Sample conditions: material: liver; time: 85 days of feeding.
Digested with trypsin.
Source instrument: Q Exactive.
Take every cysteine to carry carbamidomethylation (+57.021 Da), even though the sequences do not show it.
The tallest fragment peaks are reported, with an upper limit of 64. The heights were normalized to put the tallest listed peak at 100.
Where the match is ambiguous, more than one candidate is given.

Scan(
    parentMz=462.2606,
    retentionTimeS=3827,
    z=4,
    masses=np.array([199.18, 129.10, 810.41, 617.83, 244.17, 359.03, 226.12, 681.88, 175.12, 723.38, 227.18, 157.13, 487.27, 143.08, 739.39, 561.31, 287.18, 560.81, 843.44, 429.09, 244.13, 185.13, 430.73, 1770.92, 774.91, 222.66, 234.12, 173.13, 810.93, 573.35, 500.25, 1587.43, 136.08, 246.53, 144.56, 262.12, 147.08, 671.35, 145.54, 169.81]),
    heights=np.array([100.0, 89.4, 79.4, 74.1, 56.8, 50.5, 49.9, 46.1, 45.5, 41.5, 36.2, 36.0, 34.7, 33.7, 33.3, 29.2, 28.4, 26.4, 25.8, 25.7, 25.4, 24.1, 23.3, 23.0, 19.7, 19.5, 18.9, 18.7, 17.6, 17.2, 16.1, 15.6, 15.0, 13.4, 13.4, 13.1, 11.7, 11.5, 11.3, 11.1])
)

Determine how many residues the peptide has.
16 amino acid residues.

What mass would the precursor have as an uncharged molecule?
From (m/z − 1.00728) × 4 we get 1845.013 Da.

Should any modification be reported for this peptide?
No, none to report.

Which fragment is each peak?
mz,ion
175.12,y_1
222.66,y_3++
573.35,y_4
287.18,y_4++
430.73,y_7++
487.27,y_8++
560.81,y_9++
617.83,y_10++
681.88,y_11++
739.39,y_12++
774.91,y_13++
227.18,b_2
671.35,y_5-NH3
843.44,y_7-NH3
199.18,a_2
143.08,int. AA
157.13,int. LA-CO
185.13,int. LA
234.12,int. NF-CO
244.13,int. DK
262.12,int. NF
561.31,y_9++ isotope

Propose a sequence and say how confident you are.
ILAADKNFITADELRR - high, 99%

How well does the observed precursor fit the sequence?
Against the calculated m/z of 462.2600, the error is +1.3 ppm.